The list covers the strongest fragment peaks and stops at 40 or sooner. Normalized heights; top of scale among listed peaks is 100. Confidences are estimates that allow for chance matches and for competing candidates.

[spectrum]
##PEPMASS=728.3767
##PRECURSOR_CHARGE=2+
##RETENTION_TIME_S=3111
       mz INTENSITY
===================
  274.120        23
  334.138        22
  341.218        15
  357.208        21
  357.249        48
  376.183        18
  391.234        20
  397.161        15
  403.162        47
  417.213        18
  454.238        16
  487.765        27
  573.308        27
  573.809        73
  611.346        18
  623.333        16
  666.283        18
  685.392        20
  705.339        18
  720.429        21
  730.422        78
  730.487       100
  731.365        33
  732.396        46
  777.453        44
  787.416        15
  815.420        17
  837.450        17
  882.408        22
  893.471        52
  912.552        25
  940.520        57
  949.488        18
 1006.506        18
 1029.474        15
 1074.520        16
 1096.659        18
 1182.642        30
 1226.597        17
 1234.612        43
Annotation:
- 720.429: y6+
- 777.453: y7+
- 940.520: y8+
- 1182.642: y10+
- 274.120: b2+
- 403.162: b3+
Best hit: WSEIYGPIYSIK
Assignment confidence: strong, 90%
PTMs: none
Precursor mass error: -3.9 ppm
Matched intensity: 19%
Stretches of unproven order: W1-S2, P7-K12

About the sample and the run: Sample source (organism): Arabidopsis thaliana. Recorded for this sample: extract: IgG bead affinity purification, in-gel tryptic digest. The digest was prepared with trypsin. Data acquired on maXis.